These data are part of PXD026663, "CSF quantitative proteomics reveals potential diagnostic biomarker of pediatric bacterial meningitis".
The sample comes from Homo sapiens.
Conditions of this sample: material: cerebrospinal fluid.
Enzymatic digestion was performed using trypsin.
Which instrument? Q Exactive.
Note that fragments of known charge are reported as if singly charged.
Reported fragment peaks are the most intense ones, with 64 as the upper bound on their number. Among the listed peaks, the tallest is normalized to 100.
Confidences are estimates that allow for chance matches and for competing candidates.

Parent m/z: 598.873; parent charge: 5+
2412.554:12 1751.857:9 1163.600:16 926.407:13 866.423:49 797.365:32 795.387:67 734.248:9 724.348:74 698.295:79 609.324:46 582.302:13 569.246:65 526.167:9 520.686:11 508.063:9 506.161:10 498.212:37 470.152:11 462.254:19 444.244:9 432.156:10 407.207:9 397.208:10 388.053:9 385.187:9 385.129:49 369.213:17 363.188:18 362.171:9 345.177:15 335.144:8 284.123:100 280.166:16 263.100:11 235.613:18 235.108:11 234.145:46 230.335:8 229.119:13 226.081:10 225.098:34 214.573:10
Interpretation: SHC[Carbamidomethyl]IAEVENDEM[Oxidation]PADLPSLAADFVESK
Probability correct: 99%
Could also be: none
Calculated mass: 2989.3321 Da; Matched intensity: 82%; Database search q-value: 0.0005; Protein match: Albumin (ALB, P02768); Residues: 311-337; Order not fixed by the main ion series: S1-H2, N9-L16, P17-L19, S26-K27
Matched peaks: y2 at 234.145; y3 at 363.188; y4 at 462.254; y5 at 609.324; y6 at 724.348; y7 at 795.387; y8 at 866.423; y11 at 1163.600; y11 2+ at 582.302; b2 at 225.098; b3 at 385.129; b4 at 498.212; b5 at 569.246; b6 at 698.295; b7 at 797.365; b8 at 926.407; y3-H2O at 345.177; y4-H2O at 444.244; internal EV at 229.119; internal DF-CO at 235.108; internal DF at 263.100; internal PAD at 284.123; internal DFV at 362.171; internal PSLA at 369.213; internal PADL at 397.208